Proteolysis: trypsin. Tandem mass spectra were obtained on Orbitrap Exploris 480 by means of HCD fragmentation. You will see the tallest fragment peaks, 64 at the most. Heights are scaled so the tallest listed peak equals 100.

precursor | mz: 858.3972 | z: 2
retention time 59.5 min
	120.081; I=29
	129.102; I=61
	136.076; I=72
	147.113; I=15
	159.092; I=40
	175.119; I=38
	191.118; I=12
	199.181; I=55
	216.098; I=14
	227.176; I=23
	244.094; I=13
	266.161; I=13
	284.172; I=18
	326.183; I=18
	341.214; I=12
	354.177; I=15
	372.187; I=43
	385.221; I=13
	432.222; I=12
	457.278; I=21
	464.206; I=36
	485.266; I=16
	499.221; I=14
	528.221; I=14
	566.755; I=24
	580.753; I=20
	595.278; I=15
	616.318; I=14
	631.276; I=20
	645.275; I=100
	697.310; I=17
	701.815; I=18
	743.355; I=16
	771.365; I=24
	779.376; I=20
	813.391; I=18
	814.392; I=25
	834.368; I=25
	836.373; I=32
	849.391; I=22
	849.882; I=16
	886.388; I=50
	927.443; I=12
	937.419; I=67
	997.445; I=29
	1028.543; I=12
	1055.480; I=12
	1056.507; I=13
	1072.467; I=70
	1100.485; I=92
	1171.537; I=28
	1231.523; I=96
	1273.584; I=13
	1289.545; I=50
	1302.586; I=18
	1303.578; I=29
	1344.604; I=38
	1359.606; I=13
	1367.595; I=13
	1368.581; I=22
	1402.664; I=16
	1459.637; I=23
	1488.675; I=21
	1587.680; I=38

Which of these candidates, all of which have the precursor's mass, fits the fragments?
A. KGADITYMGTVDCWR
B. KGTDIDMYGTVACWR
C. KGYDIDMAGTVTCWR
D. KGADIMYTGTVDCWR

(D)
Matching the b and y ions to the spectrum gives 9 for A, 3 for B, 4 for C and 13 for D.

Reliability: confident
Peaks accounted for:
  136.08 Imm-Y
  159.09 Imm-W
  175.12 y1
  244.09 int(GAD)
  354.18 b4-H2O
  372.19 b4
  457.28 a5
  464.21 y3
  485.27 b5
  616.32 b6
  779.38 b7
  836.37 y7
  849.39 prec-H2O(2+)
  849.88 prec-NH3(2+)
  937.42 y8
  1100.49 y9
  1231.52 y10
  1344.60 y11
  1459.64 y12
  1587.68 y14